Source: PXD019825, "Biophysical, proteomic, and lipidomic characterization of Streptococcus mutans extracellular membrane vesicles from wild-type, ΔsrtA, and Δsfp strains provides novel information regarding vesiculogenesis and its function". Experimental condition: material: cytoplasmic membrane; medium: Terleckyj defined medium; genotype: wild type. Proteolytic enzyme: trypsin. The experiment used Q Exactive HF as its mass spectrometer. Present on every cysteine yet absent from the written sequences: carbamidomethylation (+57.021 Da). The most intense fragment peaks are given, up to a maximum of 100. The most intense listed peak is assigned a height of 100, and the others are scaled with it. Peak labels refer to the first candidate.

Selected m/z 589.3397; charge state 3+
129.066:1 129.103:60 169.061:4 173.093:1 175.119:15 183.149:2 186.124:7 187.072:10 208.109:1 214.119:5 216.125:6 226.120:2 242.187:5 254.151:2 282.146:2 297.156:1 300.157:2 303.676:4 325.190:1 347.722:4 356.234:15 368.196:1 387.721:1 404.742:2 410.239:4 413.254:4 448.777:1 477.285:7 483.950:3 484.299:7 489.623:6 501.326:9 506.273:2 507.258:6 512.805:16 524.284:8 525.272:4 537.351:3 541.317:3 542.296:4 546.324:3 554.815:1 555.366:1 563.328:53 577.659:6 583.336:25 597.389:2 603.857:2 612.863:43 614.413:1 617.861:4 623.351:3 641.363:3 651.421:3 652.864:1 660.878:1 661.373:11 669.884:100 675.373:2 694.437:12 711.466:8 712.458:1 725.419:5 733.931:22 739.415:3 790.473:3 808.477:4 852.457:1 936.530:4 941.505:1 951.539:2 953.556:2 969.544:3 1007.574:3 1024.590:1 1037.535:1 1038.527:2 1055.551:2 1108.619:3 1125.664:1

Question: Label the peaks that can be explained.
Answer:
y(1)+ +R 175.119
y(4)+ +GIR 501.326
y(5)+ +I 614.413
y(6)+ +P 711.466
y(6)++ 356.234
y(7)++ +N 413.254
y(8)++ +A 448.777
y(9)+ +G 953.556
y(9)++ 477.285
y(10)+ +A 1024.590
y(10)++ 512.805
y(11)+ +T 1125.664
y(11)++ 563.328
y(12)++ +V 612.863
y(13)++ +N 669.884
y(14)++ +K 733.931
y(14)+++ 489.623
y(15)++ +L 790.473
y(16)+++ +G 546.324
b(2)+ +EG 187.072
b(3)+ +L 300.157
b(5)+ +KN 542.296
b(6)+ +V 641.363
b(10)+ 941.505
b(11)+ +N 1055.551
y(4)-NH3+ 484.299
y(5)-NH3+ 597.389
y(6)-NH3+ 694.437
y(6)-NH3++ 347.722
y(7)-NH3+ 808.477
y(7)-NH3++ 404.742
y(9)-NH3+ 936.530
y(10)-NH3+ 1007.574
y(11)-NH3+ 1108.619
y(11)-NH3++ 554.815
y(12)-H2O++ 603.857
y(13)-H2O++ 660.878
y(13)-NH3++ 661.373
y(14)-NH3++ 725.419
b(2)-H2O+ 169.061
b(3)-H2O+ 282.146
b(4)-H2O+ 410.239
b(5)-H2O+ 524.284
b(5)-NH3+ 525.272
b(6)-H2O+ 623.351
b(9)-H2O+ 852.457
b(11)-H2O+ 1037.535
b(11)-NH3+ 1038.527
precursor-H2O+++ 583.336
internal AG 129.066
internal TA 173.093
internal NV-CO 186.124
internal NV 214.119
internal LK 242.187
internal NPI 325.190
internal PIGIR 537.351

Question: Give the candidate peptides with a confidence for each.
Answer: EGLKNVTAGANPIGIRR, probability 0.99